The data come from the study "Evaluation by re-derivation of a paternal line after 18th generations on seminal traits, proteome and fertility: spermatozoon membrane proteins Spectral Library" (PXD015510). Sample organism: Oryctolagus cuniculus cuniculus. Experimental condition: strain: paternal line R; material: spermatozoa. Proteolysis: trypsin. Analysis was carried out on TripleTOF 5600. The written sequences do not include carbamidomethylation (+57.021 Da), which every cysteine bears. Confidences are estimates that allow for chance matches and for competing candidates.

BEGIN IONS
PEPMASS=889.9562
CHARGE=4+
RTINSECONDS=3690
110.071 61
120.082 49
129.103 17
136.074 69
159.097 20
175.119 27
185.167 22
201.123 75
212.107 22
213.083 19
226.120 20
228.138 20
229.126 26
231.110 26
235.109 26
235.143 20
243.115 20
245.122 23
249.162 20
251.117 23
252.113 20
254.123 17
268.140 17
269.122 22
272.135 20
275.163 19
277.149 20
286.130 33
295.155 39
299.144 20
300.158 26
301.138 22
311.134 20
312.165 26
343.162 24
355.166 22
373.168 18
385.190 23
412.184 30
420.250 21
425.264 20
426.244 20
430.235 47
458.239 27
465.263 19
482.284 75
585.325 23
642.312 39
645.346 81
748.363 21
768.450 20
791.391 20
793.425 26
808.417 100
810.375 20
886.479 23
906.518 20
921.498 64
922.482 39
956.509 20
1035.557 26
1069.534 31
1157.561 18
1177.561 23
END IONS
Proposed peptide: DLNSYLEDKVYLTGHNFTLADILLYYGLHR, fairly high, 90%
Modified residues: none
Molecular formula: C165H246N40O48
Monoisotopic mass: 3555.8038 Da
Mass error: -2.3 ppm
Cleavages seen: 8 of 29
Source protein: Eukaryotic translation elongation factor 1 epsilon 1 (EEF1E1, A0A5F9CVR5)
Position in protein: 97-126
Taxon: Oryctolagus cuniculus
Stretches of unproven order: D1-N3, S4-V10, Y11-L23, L28-H29
Assigned peaks: 175.12 [y1]; 425.26 [y3]; 482.28 [y4]; 645.35 [y5]; 808.42 [y6]; 921.50 [y7]; 343.16 [b3]; 1177.56 [b10]; 295.16 [y2-NH3]; 465.26 [y4-NH3]; 791.39 [y6-NH3]; 412.18 [b4-H2O]; 201.12 [a2]; 300.16 [int(LAD)]; 110.07 [immonium H]; 120.08 [immonium F]; 136.07 [immonium Y]